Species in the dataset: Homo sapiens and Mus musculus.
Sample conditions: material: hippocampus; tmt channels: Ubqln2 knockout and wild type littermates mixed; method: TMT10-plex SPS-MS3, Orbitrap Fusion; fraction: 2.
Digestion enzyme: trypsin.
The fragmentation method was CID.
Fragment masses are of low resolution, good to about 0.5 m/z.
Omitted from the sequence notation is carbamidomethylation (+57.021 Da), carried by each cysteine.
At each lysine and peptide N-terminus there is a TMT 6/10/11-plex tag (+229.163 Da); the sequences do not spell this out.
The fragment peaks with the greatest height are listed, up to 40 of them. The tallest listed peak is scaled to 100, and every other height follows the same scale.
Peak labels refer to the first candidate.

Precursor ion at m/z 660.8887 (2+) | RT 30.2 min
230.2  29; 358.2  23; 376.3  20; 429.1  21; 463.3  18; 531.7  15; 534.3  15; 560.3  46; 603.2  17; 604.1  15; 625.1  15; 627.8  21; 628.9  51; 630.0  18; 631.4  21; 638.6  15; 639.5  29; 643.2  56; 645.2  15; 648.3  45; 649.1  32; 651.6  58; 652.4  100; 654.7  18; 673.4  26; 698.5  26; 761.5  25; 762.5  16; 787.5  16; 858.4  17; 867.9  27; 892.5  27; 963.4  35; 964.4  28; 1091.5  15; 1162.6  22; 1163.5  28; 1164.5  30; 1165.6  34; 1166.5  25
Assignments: 376.3 y1 +K, 463.3 y2 +S, 534.3 y3 +A, 648.3 y4 +N, 761.5 y5 +L, 892.5 y6 +M, 963.4 y7 +A, 358.2 b1 +Q, 429.1 b2 +A, 560.3 b3 +M, 673.4 b4 +L, 787.5 b5 +N, 858.4 b6 +A, 631.4 y4-NH3, 651.6 parent-H2O++, 762.5 y5 isotope
Peptide: QAMLNASK (confident)
Modified residues: only the fixed ones; Calculated mass: 1319.7637 Da; Error: -0.6 ppm; Explained intensity: 39%